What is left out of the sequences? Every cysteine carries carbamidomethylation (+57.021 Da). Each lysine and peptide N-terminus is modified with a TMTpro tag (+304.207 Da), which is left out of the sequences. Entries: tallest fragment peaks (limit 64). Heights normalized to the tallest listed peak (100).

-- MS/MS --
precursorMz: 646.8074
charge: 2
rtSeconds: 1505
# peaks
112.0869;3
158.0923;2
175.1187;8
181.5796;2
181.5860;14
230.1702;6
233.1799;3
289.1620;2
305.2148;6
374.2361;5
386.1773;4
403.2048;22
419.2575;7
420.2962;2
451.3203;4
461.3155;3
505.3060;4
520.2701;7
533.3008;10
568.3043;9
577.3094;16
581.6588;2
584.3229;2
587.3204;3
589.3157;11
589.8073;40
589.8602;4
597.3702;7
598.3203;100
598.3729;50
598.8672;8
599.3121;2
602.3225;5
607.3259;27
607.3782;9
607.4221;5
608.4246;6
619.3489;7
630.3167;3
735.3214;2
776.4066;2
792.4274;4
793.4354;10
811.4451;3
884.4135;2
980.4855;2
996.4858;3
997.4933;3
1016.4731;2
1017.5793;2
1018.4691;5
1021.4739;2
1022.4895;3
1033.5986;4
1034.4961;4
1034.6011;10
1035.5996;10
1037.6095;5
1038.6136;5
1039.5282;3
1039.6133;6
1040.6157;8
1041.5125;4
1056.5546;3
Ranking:
- RFS[+79.9663]DNGGR	probable
Theoretical neutral mass: 1291.5995 Da
Error: +0.6 ppm
Cleavages seen: 4 of 7
Precursor neutral mass: 1291.600 Da
Order not fixed by the main ion series: F2-D4
Fragment annotation:
* 175.12 = y1
* 289.16 = y3
* 403.20 = y4
* 461.32 = b1
* 158.09 = y1-NH3
* 386.18 = y4-NH3
* 792.43 = b4-H3PO4
* 112.09 = imm R-NH3
* 305.21 = cleaved tag

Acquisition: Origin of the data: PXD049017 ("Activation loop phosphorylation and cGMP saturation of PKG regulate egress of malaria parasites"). Taxonomy: Plasmodium falciparum 3D7. Experimental condition: strain: 3D7; material: schizonts; treatment: compound 2 for 2 h then washout for 15 min; extract: phosphopeptides (SMOAC TiO2 and Fe-NTA), high pH reversed-phase fraction; tmt mix: PKG-GFP control, pkg T695A and pkg T695E lines (rapamycin treated), 3 biological x 2 technical replicates; fraction: 4. Protein digestion was performed with trypsin. Instrument: Orbitrap Eclipse, HCD.